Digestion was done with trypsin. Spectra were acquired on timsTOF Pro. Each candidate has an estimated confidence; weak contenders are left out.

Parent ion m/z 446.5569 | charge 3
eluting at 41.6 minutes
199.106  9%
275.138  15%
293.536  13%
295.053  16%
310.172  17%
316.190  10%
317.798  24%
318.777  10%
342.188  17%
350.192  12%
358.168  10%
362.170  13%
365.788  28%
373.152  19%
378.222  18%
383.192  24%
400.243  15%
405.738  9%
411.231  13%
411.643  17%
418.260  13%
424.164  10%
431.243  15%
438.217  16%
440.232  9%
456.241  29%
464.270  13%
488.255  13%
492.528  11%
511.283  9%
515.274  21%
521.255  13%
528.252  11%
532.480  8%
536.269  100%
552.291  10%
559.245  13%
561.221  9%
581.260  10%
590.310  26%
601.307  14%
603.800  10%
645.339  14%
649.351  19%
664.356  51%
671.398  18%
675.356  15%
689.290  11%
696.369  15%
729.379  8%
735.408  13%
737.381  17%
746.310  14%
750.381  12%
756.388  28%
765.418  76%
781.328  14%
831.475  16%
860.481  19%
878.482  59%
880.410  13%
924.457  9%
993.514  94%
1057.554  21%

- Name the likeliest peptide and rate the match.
  SWADLTKPEYK, probability 99%

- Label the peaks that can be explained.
  y2	310.17
y7-NH3++	431.24
internal-TKPE	456.24
y8-H2O++	488.26
y4	536.27
y5	664.36
y6	765.42
y7-H2O	860.48
y7	878.48
y8	993.51

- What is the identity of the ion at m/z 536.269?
  The ion y4 accounts for m/z 536.269: the last 4 residues (PEYK), charge 1+.

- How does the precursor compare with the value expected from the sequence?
  Calc. m/z 446.5627, error -13.0 ppm.

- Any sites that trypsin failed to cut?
  There are none.

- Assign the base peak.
  Assignment for m/z 536.269: y4, i.e. the last 4 residues (PEYK), charge 1+.